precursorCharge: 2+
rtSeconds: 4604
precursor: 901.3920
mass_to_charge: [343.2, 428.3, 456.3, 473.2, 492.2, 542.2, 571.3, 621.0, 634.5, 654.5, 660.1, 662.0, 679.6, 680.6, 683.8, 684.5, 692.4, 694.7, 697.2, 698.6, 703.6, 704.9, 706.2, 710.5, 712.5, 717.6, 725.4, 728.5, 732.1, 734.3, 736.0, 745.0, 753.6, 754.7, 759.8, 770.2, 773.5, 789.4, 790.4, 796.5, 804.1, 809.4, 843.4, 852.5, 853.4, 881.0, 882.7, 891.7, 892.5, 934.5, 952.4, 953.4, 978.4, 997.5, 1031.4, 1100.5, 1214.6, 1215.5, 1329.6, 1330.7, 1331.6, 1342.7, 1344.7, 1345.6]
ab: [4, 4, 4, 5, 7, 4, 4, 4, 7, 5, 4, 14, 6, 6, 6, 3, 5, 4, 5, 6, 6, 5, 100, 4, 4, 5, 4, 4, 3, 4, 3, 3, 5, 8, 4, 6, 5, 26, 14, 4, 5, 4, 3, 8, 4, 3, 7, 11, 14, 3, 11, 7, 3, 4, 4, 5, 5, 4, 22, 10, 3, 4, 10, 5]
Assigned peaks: 492.2 y4+ | 692.4 y6+ +AE | 789.4 y7+ +P | 952.4 y8+ +Y | 1214.6 y10+ +DF | 1329.6 y11+ +D | 473.2 b5+ | 934.5 y8-H2O+ | 343.2 b4-NH3+ | 456.3 b5-NH3+ | 571.3 b6-NH3+ | 892.5 precursor-H2O++ | 790.4 y7+ 13C | 953.4 y8+ 13C | 1215.5 y10+ 13C | 1330.7 y11+ 13C
Likeliest peptide: SASNLDDFYPAEEDTK (confidence 99%)
Mods: none; Elemental formula: C77H112N18O32; Monoisotopic mass: 1800.7690 Da; Intensity explained: 30%; Bonds covered: 6 of 15; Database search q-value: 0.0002; Precursor neutral mass: 1800.769 Da

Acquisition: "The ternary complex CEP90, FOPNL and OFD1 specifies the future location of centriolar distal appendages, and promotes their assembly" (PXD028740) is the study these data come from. The sample comes from Homo sapiens. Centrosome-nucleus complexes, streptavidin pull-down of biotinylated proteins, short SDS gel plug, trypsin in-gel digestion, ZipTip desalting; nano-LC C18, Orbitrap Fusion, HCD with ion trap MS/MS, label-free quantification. Sample details: strain: HEK293 Flp-In T-REx; material: centrosome-nucleus complexes; extract: streptavidin pull-down (BioID). Proteolytic enzyme: trypsin. Peptides were fragmented with CID and the spectra were recorded on Orbitrap Fusion. Fragment m/z values are accurate only to about 0.5.